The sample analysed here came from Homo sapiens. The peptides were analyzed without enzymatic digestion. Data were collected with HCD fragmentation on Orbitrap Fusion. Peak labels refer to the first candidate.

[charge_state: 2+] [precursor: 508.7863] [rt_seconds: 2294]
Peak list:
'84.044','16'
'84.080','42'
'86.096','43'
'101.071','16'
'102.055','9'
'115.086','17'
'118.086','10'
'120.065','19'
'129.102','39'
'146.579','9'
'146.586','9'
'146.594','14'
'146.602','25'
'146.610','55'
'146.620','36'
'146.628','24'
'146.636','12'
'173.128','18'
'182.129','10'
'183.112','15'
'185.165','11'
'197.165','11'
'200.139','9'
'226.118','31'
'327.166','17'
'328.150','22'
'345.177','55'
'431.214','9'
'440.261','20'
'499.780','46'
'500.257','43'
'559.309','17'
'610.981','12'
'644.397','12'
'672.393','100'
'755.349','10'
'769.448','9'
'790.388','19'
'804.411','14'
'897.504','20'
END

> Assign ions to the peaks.
| m/z | ion |
|---|---|
| 120.065 | y1 +T |
| 345.177 | y3 +PQ |
| 559.309 | b5 |
| 672.393 | b6 +I |
| 769.448 | b7 +P |
| 897.504 | b8 +Q |
| 102.055 | y1-H2O |
| 327.166 | y3-H2O |
| 328.150 | y3-NH3 |
| 644.397 | a6 |
| 499.780 | parent-H2O++ |
| 431.214 | int ITSE |
| 84.044 | E-H2O immonium |
| 84.080 | K-NH3 immonium |
| 86.096 | L/I immonium |
| 101.071 | Q immonium |

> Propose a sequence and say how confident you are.
KITSEIPQT
Posterior probability: 99%

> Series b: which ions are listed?
b5, b6, b7 and b8.

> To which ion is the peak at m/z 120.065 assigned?
You are looking at y1 at m/z 120.065, which corresponds to the last residue (T), charge 1+.